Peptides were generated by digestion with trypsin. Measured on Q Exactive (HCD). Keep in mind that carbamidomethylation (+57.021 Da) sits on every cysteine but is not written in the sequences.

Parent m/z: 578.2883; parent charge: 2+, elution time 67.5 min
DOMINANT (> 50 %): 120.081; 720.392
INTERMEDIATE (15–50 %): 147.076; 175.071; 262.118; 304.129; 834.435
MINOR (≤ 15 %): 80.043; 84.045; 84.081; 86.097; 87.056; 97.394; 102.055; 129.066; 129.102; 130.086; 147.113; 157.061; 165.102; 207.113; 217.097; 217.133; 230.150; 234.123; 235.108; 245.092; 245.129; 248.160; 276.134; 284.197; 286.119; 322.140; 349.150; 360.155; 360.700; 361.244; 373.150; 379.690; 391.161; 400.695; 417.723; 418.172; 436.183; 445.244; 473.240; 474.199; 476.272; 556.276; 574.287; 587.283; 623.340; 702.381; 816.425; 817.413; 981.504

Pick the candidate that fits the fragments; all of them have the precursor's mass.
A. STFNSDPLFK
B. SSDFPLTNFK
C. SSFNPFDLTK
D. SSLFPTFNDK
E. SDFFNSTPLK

Which one? C, SSFNPFDLTK.

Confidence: confident
Ions assigned: immonium K-NH3 at 84.081, immonium L/I at 86.097, immonium N at 87.056, immonium F at 120.081, y(1)-H2O at 129.102, y(1)-NH3 at 130.086, a(2) at 147.076, y(1) at 147.113, b(2)-H2O at 157.061, b(2) at 175.071, internal SF-CO at 207.113, internal SF-H2O at 217.097, internal PF-CO at 217.133, y(2)-H2O at 230.150, internal FN-CO at 234.123, internal SF at 235.108, internal PF at 245.129, y(2) at 248.160, internal FN at 262.118, b(3)-H2O at 304.129, b(3) at 322.140, internal SFN at 349.150, internal PFD at 360.155, y(6) 2+ at 360.700, y(3) at 361.244, y(7) 2+ at 417.723, b(4)-H2O at 418.172, b(4) at 436.183, internal PFDL at 473.240, internal NPFD at 474.199, y(4) at 476.272, internal PFDLT at 574.287, y(5) at 623.340, y(6)-H2O at 702.381, y(6) at 720.392, y(7)-H2O at 816.425, y(7)-NH3 at 817.413, y(7) at 834.435, y(8) at 981.504